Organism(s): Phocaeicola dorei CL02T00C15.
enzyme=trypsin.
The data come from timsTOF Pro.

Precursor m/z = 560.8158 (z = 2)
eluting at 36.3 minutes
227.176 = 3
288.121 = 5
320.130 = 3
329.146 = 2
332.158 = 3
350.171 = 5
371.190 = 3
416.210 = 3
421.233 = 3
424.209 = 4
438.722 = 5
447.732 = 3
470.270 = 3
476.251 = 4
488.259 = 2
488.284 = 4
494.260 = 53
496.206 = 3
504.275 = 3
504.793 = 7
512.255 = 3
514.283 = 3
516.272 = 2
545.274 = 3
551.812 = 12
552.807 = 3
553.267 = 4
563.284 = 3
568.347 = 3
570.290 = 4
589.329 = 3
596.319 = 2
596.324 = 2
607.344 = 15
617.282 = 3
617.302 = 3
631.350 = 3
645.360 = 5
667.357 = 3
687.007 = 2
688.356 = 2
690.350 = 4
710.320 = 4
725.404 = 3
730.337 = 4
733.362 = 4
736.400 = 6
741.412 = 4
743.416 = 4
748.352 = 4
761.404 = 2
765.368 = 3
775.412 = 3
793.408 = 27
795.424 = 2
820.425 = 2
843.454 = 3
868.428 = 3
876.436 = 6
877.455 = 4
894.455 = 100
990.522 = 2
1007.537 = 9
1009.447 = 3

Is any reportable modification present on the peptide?
No, none to report.

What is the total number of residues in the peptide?
It contains 10 residues.

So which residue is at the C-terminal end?
That is lysine (K).

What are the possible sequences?
IITGEIPSYK
Confidence: near certain
Other possibilities: none found

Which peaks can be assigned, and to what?
494.260 y4
607.344 y5
793.408 y7
894.455 y8
447.732 y8^2
1007.537 y9
504.275 y9^2
227.176 b2
514.283 b5
476.251 y4-18
589.329 y5-18
876.436 y8-18
438.722 y8-18^2
990.522 y9-17
551.812 p-18^2
288.121 internal-TGE

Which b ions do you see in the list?
b2 and b5.

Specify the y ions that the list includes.
y4, y5, y7, y8 and y9.

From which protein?
HIT family protein (FSA04_17690, A0A5C6KDU9), residues 8 to 17 (other genes whose proteins hold it: 2).